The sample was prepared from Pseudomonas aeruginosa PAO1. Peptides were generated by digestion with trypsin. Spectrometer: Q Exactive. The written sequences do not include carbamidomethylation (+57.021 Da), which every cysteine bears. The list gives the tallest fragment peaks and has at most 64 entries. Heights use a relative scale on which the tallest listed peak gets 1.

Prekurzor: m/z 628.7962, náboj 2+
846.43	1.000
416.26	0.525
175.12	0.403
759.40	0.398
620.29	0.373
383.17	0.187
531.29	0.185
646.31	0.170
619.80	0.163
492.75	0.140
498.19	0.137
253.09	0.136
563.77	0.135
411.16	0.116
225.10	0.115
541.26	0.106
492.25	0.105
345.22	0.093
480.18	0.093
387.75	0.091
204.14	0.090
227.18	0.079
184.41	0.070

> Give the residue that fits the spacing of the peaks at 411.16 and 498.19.
That is a gap of 87.03, so it matches serine (S) (residue mass 87.03).

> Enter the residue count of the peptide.
Its length is 12 residues.

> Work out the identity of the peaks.
175.12 y1; 225.10 int(HS); 253.09 int(DH); 345.22 y3; 383.17 a4; 411.16 b4; 416.26 y4; 480.18 b5-H2O; 492.25 y9^2; 498.19 b5; 531.29 y5; 619.80 parent-H2O^2; 620.29 parent-NH3^2; 646.31 y6; 759.40 y7; 846.43 y8

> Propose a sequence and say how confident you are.
SADHSLDDAAVR 0.99

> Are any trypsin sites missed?
None were missed.

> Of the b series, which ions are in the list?
b4 and b5.